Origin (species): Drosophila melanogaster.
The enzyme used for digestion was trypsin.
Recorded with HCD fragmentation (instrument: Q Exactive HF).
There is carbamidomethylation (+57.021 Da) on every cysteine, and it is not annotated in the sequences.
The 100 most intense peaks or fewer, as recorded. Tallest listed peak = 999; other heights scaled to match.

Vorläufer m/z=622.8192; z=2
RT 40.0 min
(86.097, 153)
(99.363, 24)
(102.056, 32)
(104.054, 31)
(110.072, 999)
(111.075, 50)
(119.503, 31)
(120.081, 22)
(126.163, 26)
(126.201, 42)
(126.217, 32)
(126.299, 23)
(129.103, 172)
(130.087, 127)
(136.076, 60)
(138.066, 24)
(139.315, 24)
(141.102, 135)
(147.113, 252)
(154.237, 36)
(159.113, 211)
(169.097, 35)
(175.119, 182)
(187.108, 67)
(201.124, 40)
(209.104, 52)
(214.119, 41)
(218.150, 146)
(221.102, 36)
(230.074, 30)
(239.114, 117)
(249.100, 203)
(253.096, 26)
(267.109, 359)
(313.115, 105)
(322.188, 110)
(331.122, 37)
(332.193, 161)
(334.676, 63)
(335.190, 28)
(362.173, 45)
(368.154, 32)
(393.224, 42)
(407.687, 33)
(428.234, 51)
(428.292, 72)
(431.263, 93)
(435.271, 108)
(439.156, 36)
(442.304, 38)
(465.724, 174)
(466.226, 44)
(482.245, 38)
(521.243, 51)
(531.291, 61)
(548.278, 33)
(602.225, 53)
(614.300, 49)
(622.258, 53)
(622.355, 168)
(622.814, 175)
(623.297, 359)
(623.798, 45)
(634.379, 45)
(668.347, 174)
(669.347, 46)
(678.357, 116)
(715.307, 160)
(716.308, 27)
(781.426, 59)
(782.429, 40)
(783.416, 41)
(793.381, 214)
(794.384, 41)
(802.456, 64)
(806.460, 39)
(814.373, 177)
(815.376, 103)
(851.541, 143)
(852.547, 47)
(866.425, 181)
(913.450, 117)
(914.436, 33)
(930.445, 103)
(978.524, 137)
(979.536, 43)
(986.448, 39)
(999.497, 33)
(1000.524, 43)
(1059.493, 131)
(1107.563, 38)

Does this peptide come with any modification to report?
Negative.

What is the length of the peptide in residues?
Peptide length = 11 residues.

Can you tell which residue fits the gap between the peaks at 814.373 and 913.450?
Gap: 99.077 | Match: valine (V) | Residue mass: 99.068

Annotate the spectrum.
147.113 (y1), 218.150 (y2), 332.193 (y3), 431.263 (y4), 978.524 (y9), 1107.563 (y10), 267.109 (b2), 439.156 (b4), 602.225 (b5), 715.307 (b6), 814.373 (b7), 407.687 (b7++), 913.450 (b8), 129.103 (y1-H2O), 130.087 (y1-NH3), 201.124 (y2-NH3), 249.100 (b2-H2O), 239.114 (a2), 614.300 (precursor-NH3++), 622.814 (precursor++), 214.119 (int VN), 86.097 (imm. L/I), 102.056 (imm. E), 110.072 (imm. H), 136.076 (imm. Y), 111.075 (imm. H iso1), 716.308 (b6 iso1), 815.376 (b7 iso1), 979.536 (y9 iso1)

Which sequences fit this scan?
1. HEGDYLVVNAK (confident)
Likely interfering peptide: ENSMIHELNR (2+), giving 175.119 (y1), 331.122 (b3), 531.291 (y4), 668.347 (y5), 781.426 (y6)